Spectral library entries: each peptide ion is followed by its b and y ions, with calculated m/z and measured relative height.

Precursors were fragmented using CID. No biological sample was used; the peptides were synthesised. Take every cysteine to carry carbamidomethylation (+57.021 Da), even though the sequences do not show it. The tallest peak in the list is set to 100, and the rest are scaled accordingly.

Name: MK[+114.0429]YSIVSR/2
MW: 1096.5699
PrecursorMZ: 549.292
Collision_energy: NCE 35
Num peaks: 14
175.119 2 y1
262.151 8 y2
361.219 14 y3
374.186 27 b2
474.303 7 y4
483.772 19 y7(2+)
537.249 16 b3
561.336 28 y5
624.281 2 b4
724.399 100 y6
737.365 7 b5
836.433 7 b6
923.466 2 b7
966.537 3 y7

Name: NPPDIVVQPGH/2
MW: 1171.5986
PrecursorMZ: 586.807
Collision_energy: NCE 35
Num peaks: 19
212.103 9 b2
213.098 8 y2
309.156 3 b3
310.151 48 y3
375.219 5 y7(2+)
424.183 5 b4
432.732 1 y8(2+)
438.210 18 y4
481.259 59 y9(2+)
529.785 100 y10(2+)
537.267 42 b5
636.335 46 b6
735.404 15 b7
749.430 18 y7
863.462 25 b8
864.457 17 y8
960.515 1 b9
961.510 72 y9
1017.536 5 b10

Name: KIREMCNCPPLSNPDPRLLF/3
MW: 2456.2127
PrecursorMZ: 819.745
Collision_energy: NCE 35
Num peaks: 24
546.741 2 b8(2+)
595.267 3 b9(2+)
643.794 1 b10(2+)
645.408 100 y5
658.370 1 b5
683.380 13 y12(2+)
700.336 14 b11(2+)
743.852 10 b12(2+)
760.435 1 y6
763.395 2 y13(2+)
800.873 12 b13(2+)
849.400 2 b14(2+)
857.488 8 y7
906.913 90 b15(2+)
932.444 2 b7
971.531 5 y8
1058.563 9 y9
1090.032 5 b18(2+)
1092.475 5 b8
1146.574 5 b19(2+)
1165.066 1 y19(2+)
1171.647 1 y10
1268.700 3 y11
1365.753 3 y12

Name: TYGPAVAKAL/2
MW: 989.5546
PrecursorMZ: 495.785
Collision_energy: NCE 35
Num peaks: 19
203.139 5 y2
265.118 24 b2
322.140 10 b3
331.234 7 y3
335.218 8 y7(2+)
363.729 29 y8(2+)
394.719 1 b8(2+)
402.271 20 y4
419.193 1 b4
430.237 12 b9(2+)
445.261 5 y9(2+)
501.340 2 y5
572.377 6 y6
589.298 13 b6
660.335 6 b7
669.429 20 y7
726.451 100 y8
788.430 10 b8
859.467 12 b9

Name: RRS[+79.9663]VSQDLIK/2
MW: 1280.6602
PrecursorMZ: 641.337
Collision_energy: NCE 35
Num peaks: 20
260.197 4 y2
313.210 8 b2
373.281 26 y3
397.687 35 b6(2+)
455.201 35 b7(2+)
480.208 3 b3
488.308 9 y4
511.743 74 b8(2+)
563.287 3 y9(2+)
568.285 100 b9(2+)
579.276 5 b4
616.366 6 y5
666.308 3 b5
703.398 2 y6
794.367 6 b6
802.467 3 y7
909.394 34 b7
969.465 3 y8
1022.478 12 b8
1135.562 15 b9

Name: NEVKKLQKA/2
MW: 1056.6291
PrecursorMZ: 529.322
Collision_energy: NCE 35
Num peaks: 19
218.150 3 y2
244.093 6 b2
300.179 3 b5(2+)
343.161 10 b3
346.208 5 y3
358.245 1 y6(2+)
407.779 14 y7(2+)
420.751 3 b7(2+)
459.293 6 y4
471.256 15 b4
472.300 9 y8(2+)
484.798 100 b8(2+)
587.388 8 y5
599.351 3 b5
712.435 6 b6
715.482 17 y6
814.551 14 y7
840.494 7 b7
968.589 1 b8